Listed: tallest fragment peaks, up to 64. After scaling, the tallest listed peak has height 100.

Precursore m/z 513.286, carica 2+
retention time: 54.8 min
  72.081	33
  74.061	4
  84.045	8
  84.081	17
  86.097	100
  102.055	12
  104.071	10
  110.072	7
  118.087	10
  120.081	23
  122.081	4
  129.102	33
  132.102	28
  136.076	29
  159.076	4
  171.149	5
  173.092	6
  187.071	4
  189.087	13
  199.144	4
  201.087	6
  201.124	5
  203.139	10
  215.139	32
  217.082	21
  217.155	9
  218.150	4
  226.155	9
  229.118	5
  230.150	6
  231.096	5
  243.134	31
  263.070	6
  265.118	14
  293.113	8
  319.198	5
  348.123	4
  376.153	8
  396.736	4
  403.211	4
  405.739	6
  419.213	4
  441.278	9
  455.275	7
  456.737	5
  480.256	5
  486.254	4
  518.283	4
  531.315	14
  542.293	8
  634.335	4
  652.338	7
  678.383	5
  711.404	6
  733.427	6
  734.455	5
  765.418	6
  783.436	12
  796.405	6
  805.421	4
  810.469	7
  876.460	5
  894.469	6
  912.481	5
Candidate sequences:
- LEIQHTTAL (prob. 99%)
Mods: none
Elemental formula: C45H76N12O15
Monoisotopic mass: 1024.5553 Da
Intensity explained: 42%
Bonds covered: 5 of 8
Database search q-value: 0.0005
Taxon: Homo sapiens
Measured neutral mass: 1024.557 Da
Fragment assignments:
  72.081	33 n/a
  74.061	4 immonium T
  84.045	8 immonium E-H2O
  84.081	17 n/a
  86.097	100 immonium L/I
  102.055	12 immonium E
  104.071	10 n/a
  110.072	7 immonium H
  118.087	10 n/a
  120.081	23 n/a
  122.081	4 n/a
  129.102	33 n/a
  132.102	28 y1
  136.076	29 n/a
  159.076	4 n/a
  171.149	5 n/a
  173.092	6 n/a
  187.071	4 n/a
  189.087	13 n/a
  199.144	4 n/a
  201.087	6 n/a
  201.124	5 n/a
  203.139	10 y2
  215.139	32 a2
  217.082	21 n/a
  217.155	9 n/a
  218.150	4 n/a
  226.155	9 n/a
  229.118	5 n/a
  230.150	6 n/a
  231.096	5 n/a
  243.134	31 b2
  263.070	6 n/a
  265.118	14 n/a
  293.113	8 n/a
  319.198	5 n/a
  348.123	4 n/a
  376.153	8 n/a
  396.736	4 n/a
  403.211	4 b7-H2O++
  405.739	6 n/a
  419.213	4 n/a
  441.278	9 n/a
  455.275	7 n/a
  456.737	5 n/a
  480.256	5 int IQHT
  486.254	4 n/a
  518.283	4 n/a
  531.315	14 n/a
  542.293	8 y5
  634.335	4 n/a
  652.338	7 y6-H2O
  678.383	5 n/a
  711.404	6 n/a
  733.427	6 n/a
  734.455	5 n/a
  765.418	6 y7-H2O
  783.436	12 y7
  796.405	6 n/a
  805.421	4 b7-H2O
  810.469	7 n/a
  876.460	5 b8-H2O
  894.469	6 b8
  912.481	5 y8

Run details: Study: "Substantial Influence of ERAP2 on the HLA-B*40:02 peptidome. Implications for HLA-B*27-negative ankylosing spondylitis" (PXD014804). The sample analysed here came from Homo sapiens. The workflow contained no protease digestion step. Mass spectrometer: Q Exactive. Fragmentation method: HCD.